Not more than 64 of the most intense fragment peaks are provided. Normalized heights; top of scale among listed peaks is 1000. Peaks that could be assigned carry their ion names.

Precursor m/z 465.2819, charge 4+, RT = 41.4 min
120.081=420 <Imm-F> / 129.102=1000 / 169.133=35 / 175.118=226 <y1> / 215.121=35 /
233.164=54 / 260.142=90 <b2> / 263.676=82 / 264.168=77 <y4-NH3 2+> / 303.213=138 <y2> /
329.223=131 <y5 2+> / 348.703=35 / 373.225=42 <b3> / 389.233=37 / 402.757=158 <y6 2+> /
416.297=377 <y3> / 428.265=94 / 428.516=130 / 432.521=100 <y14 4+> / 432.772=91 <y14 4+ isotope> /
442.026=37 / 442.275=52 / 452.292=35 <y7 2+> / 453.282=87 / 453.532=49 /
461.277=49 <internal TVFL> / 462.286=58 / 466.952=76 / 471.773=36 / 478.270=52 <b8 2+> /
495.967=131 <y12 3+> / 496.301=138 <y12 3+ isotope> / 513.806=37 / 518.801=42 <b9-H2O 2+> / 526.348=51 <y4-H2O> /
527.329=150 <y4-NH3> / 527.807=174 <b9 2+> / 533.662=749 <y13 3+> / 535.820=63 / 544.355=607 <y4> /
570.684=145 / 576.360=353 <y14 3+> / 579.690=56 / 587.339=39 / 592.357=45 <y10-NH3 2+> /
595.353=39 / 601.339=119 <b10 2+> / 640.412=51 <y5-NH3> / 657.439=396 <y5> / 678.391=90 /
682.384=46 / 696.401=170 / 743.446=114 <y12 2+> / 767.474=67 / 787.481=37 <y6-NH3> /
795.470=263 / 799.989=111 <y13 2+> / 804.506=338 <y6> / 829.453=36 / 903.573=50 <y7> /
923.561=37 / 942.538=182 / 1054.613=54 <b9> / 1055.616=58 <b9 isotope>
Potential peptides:
1. MKIERPVTVFLQLKR (confidence 99%)
Calculated mass: 1857.1022 Da
Share of listed intensity explained: 64%
Protein: Nuclear factor NF-kappa-B p100 subunit (NFKB2, Q00653)
Neutral mass: 1857.098 Da
Order taken from the database: E4-T8

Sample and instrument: The sample originates from Homo sapiens. The proteins underwent trypsin digestion. Precursor fragmentation: HCD.